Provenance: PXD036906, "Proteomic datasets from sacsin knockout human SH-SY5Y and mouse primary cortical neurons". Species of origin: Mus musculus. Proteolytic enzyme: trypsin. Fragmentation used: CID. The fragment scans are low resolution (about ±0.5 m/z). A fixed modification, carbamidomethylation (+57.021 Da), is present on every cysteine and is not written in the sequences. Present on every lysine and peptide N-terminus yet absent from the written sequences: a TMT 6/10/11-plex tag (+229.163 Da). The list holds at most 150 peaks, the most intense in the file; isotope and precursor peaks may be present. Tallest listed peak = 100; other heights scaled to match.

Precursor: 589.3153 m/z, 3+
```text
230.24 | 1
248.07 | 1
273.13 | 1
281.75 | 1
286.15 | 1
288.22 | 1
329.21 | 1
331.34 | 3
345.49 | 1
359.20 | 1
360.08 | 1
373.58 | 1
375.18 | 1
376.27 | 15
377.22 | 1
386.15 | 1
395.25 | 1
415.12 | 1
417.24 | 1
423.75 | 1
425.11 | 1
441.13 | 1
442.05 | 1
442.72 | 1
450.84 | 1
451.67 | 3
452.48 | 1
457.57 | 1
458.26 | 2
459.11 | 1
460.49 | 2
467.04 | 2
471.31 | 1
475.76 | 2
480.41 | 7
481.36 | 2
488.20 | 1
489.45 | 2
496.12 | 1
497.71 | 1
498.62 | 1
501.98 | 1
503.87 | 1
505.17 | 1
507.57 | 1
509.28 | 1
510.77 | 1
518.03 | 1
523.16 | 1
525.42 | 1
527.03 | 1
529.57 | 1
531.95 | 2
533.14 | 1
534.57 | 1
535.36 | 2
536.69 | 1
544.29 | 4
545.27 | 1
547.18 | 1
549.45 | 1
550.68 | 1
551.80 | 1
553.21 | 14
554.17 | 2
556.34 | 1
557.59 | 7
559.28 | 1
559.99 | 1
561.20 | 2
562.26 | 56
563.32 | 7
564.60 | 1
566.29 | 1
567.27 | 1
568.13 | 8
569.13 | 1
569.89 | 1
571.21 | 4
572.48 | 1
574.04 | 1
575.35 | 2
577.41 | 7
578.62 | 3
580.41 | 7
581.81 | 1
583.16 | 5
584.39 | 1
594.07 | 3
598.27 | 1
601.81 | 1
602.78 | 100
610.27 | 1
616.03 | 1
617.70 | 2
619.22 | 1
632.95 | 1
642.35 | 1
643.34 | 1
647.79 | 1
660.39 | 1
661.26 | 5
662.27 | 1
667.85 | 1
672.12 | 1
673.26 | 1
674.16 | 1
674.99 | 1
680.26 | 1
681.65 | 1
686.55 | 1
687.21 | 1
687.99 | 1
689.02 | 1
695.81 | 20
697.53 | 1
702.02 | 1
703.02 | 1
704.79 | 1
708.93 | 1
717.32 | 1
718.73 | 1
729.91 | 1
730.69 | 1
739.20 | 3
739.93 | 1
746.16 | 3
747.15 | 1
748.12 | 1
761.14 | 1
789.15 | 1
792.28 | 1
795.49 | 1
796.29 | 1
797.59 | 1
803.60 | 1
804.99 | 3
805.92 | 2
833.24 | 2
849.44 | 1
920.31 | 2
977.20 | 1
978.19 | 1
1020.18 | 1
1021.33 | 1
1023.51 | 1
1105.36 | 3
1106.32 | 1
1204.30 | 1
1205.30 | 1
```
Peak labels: 376.27: y(1) +K, 562.26: y(2) +W, 661.26: y(3) +V, 458.26: b(2) +EV, 746.16: b(4) +CQ, 833.24: b(5) +S, 1105.36: b(8) +SGQ, 553.21: b(8)^2+, 602.78: b(9)^2+ +V, 695.81: b(10)^2+ +W, 451.67: b(6)-H2O^2+, 377.22: y(1) M+1, 563.32: y(2) M+1, 662.27: y(3) M+1, 747.15: b(4) M+1, 1106.32: b(8) M+1
Peptide: EVCQSSGQVWK
P(correct): 99%
Modified residues: only the fixed ones | Chemical formula: C71[13C]8H126N18[15N]2O23S | Theoretical neutral mass: 1764.9234 Da | Precursor mass error: +0.4 ppm | Matched intensity: 62% | Backbone bonds with an ion: 6 of 10 | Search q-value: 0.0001 | Organism: Mus musculus | Observed mass: 1764.924 Da | Order not shown by the fragments: E1-V2, C3-Q4, S6-Q8